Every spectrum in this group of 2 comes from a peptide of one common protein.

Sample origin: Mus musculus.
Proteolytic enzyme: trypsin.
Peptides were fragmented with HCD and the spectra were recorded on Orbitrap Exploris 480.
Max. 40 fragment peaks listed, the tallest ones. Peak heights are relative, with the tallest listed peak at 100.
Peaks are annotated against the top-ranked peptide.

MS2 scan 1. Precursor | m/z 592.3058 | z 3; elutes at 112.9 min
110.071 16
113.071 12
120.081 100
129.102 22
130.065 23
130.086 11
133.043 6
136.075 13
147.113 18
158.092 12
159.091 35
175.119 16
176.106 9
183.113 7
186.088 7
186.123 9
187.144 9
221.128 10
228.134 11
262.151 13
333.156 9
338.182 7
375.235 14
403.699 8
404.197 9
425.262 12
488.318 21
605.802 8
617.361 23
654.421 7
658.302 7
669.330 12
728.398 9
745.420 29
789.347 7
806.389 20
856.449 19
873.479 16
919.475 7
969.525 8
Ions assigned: 175.119 y1 +R | 262.151 y2 +S | 375.235 y3 +L | 488.318 y4 +L | 617.361 y5 +E | 745.420 y6 +Q | 873.479 y7 +Q | 228.134 b2 +LN | 658.302 b6 | 789.347 b7 +M | 158.092 y1-NH3 | 728.398 y6-NH3 | 856.449 y7-NH3
Rank 1: LNATEEMLQQELLSR (confident, 99%)
Probable co-eluting peptide: NAFAC[+57.0215]FDEEASGFIHEDHLR, 4+, precursor 592.01. Ions: 186.088 b2 | 333.156 b3 | 425.262 y3 | 669.330 y5 | 806.389 y6 | 919.475 y7

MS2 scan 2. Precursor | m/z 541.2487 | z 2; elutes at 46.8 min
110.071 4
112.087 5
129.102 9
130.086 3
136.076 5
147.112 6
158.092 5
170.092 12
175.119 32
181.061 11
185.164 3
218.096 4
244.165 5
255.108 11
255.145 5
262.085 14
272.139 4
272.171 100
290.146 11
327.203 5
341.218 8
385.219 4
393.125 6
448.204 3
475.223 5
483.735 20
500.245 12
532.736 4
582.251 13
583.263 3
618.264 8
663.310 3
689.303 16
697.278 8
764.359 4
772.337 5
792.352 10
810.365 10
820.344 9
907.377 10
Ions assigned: 175.119 y1 +R | 290.146 y2 +D | 582.251 y4 +YE | 697.278 y5 +D | 810.365 y6 +L | 483.735 y7++ +R | 385.219 b3 +DRL | 500.245 b4 +D | 663.310 b5 +Y | 792.352 b6 +E | 907.377 b7 +D | 158.092 y1-NH3 | 475.223 y7-NH3++ | 255.108 b2-NH3 | 764.359 a6 | 532.736 precursor-NH3++ | 112.087 imm. R-NH3 | 136.076 imm. Y
Rank 1: DRLDYEDR (confident, 99%)
Probable co-eluting peptide: NM[+15.9949]MAAC[+57.0215]DPR, 2+, precursor 541.21. Ions: 262.085 b2 | 272.171 y2 | 393.125 b3 | 618.264 y5 | 689.303 y6 | 820.344 y7

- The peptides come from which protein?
  Liprin-beta-1 (Ppfibp1, Q8C8U0).

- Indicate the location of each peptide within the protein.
  LNATEEMLQQELLSR (148-162), DRLDYEDR (189-196).

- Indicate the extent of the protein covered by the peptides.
  The protein has 969 residues and they cover 23 of them (2%).